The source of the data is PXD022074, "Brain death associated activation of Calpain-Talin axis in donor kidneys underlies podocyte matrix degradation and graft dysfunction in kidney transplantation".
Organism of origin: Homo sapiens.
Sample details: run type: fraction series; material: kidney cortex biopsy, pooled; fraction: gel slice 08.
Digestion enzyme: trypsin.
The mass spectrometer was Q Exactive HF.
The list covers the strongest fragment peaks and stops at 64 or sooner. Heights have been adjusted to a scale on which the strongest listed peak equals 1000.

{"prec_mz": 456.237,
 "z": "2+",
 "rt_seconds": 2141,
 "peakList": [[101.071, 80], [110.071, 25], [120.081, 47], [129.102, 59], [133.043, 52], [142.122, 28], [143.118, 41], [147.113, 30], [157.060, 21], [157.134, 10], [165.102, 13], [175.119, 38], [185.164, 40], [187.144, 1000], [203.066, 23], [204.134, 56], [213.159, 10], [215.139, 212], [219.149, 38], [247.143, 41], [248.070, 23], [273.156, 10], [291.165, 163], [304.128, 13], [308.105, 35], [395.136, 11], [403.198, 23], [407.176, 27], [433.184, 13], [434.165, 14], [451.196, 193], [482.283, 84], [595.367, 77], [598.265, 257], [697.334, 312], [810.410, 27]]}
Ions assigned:
147.113  y(1)
204.134  y(2)
291.165  y(3)
451.196  y(4)
598.265  y(5)
697.334  y(6)
810.410  y(7)
215.139  b(2)
129.102  y(1)-H2O
273.156  y(3)-H2O
433.184  y(4)-H2O
434.165  y(4)-NH3
187.144  a(2)
185.164  int(LV-CO)
213.159  int(LV)
219.149  int(VF-CO)
247.143  int(VF)
248.070  int(C[Carbamidomethyl]S)
308.105  int(FC[Carbamidomethyl])
395.136  int(FC[Carbamidomethyl]S)
407.176  int(VFC[Carbamidomethyl])
120.081  immonium F
133.043  immonium C(cam)
Candidates: {"TLVFC[Carbamidomethyl]SGK": 0.99}
Mods: carbamidomethylation on C5
Calculated monoisotopic mass: 910.4582 Da
Intensity explained: 85%
Bond coverage: 7 of 7
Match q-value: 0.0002
Protein's organism: Homo sapiens